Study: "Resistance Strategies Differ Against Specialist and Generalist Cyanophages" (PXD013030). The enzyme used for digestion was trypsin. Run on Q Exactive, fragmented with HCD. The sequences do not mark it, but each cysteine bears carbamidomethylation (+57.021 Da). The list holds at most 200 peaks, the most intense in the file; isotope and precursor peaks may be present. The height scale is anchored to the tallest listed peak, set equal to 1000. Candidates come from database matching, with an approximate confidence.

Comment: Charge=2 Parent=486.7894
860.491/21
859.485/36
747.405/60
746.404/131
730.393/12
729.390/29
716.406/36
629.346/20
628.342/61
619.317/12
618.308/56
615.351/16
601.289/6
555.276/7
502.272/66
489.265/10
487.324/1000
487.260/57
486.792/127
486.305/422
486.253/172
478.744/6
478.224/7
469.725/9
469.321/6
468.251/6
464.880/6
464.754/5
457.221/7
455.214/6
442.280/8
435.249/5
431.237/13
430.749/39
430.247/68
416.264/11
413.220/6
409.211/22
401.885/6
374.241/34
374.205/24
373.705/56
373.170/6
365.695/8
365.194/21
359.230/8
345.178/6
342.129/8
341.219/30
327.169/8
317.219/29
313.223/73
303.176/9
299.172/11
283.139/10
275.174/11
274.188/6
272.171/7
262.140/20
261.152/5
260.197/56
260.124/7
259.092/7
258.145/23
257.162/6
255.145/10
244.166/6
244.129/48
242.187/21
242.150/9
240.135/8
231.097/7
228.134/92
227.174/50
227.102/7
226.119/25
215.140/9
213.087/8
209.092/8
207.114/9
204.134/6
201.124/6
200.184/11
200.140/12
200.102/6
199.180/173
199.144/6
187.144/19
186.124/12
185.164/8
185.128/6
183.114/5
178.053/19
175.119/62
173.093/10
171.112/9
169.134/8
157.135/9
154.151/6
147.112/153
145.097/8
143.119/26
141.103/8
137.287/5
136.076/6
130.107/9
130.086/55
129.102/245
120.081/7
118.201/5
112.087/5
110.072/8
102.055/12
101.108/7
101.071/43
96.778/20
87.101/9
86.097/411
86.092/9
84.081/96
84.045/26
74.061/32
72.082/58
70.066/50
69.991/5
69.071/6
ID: ILKEDVQK
Probability correct: 99%
Calculated mass: 971.5651 Da; Mass error: -0.9 ppm; Neutral mass: 971.564 Da; Residues whose order the peaks leave open: none
Ions assigned: 86.097 (immonium L/I) | 129.102 (y1-H2O) | 199.180 (a2) | 486.253 (internal LKED) | 147.112 (y1) | 746.404 (y6) | 486.792 (prec²⁺) | 84.081 (immonium K-NH3) | 228.134 (internal VQ) | 430.247 (y7²⁺) | 747.405 (y6+i) | 72.082 (immonium V) | 487.260 (internal LKED+i) | 618.308 (y5) | 373.705 (y6²⁺) | 130.086 (y1-NH3) | 227.174 (b2) | 101.071 (immonium Q) | 430.749 (y7²⁺+i) | 859.485 (y7) | 374.241 (y3) | 84.045 (immonium E-H2O) | 374.205 (y6²⁺+i) | 258.145 (y2-NH3) | 860.491 (y7+i) | 242.187 (internal LK) | 365.194 (y6-NH3²⁺) | 200.140 (internal VQ-CO) | 102.055 (immonium E) | 619.317 (y5+i) | 200.184 (a2+i) | 275.174 (y2) | 489.265 (y4) | 87.101 (immonium L/I+i) | 130.107 (y1-H2O+i) | 365.695 (y6-NH3²⁺+i) | 101.108 (immonium K) | 373.170 (internal KED) | 257.162 (y2-H2O)